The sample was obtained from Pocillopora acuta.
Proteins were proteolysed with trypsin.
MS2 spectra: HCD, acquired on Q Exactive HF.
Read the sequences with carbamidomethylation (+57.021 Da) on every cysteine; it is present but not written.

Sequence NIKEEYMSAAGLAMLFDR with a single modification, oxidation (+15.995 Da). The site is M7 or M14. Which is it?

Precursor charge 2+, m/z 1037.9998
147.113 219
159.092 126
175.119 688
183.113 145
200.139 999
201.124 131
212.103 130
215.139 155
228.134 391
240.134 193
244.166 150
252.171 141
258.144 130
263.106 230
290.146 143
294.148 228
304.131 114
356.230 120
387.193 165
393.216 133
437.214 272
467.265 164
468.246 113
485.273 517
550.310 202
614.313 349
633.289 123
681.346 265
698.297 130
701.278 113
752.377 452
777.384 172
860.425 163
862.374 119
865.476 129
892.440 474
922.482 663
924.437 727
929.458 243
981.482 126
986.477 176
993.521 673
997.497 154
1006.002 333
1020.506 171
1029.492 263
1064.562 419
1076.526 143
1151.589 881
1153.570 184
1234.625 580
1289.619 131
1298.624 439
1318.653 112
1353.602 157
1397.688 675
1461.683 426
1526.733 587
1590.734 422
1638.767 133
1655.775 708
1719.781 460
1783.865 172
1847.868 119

The site that agrees with y8+ at 922.482, y9+ at 993.521 and y11+ at 1151.589 is M7 and not M14. The site of modification is M7; the peptide is NIKEEYM[Oxidation]SAAGLAMLFDR.

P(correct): 0.99
Fragment matches: 175.119: y1+ | 200.139: a2+ | 228.134: b2+ | 240.134: internal KE-H2O | 258.144: internal KE | 290.146: y2+ | 356.230: b3+ | 437.214: y3+ | 467.265: b4-H2O+ | 468.246: b4-NH3+ | 485.273: b4+ | 614.313: b5+ | 681.346: y5+ | 752.377: y6+ | 777.384: b6+ | 892.440: y16-CH4SO++ | 922.482: y8+ | 924.437: y16++ | 993.521: y9+ | 1006.002: precursor-CH4SO++ | 1029.492: precursor-NH3++ | 1064.562: y10+ | 1151.589: y11+ | 1234.625: y12-CH4SO+ | 1298.624: y12+ | 1397.688: y13-CH4SO+ | 1461.683: y13+ | 1526.733: y14-CH4SO+ | 1590.734: y14+ | 1638.767: b15+ | 1655.775: y15-CH4SO+ | 1719.781: y15+ | 1783.865: y16-CH4SO+ | 1847.868: y16+